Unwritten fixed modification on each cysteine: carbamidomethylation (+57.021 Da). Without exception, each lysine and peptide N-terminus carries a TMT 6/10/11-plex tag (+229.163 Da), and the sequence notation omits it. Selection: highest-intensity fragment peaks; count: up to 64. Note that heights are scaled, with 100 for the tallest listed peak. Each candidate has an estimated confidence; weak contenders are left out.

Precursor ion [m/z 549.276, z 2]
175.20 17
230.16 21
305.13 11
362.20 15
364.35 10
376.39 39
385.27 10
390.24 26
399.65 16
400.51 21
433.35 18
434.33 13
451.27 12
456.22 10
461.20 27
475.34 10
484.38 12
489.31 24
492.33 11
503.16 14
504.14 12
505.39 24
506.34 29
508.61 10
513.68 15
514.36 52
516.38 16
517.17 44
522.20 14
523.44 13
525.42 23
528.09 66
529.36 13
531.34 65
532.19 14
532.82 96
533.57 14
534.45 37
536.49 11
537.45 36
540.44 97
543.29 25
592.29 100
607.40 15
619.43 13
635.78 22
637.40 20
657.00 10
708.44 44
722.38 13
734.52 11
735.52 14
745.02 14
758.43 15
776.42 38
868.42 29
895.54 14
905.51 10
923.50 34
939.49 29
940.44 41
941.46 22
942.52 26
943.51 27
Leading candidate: CAMPSFR (fairly high, 95%)
Modified residues: only the fixed ones
Share of listed intensity explained: 32%
Bond coverage: 5 of 6
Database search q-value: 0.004
From protein: Wings apart-like protein homolog (WAPL, Q7Z5K2)
Residues: 685-691
Measured neutral mass: 1096.537 Da
Fragment assignments:
- 175.20: y1
- 362.20: a1
- 390.24: b1
- 433.35: a2
- 461.20: b2
- 489.31: y4-NH3
- 506.34: y4
- 540.44: prec-H2O++
- 592.29: b3
- 637.40: y5
- 708.44: y6
- 758.43: b5-H2O
- 776.42: b5
- 905.51: b6-H2O
- 923.50: b6

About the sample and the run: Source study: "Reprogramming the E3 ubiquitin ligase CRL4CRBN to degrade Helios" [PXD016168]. The sample was prepared from Homo sapiens. Sample conditions: run type: fraction series; strain: Jurkat; material: cells; health: T-cell acute lymphoblastic leukemia cell line; time: 4 hours; tmt channels: vehicle (DMSO) x3, ALV1 1 µM, ALV2 1 µM; fraction: 14. The protein sample was treated with trypsin for digestion. Setup: Orbitrap Fusion Lumos, CID. MS2 resolution: low (0.5 m/z tolerance).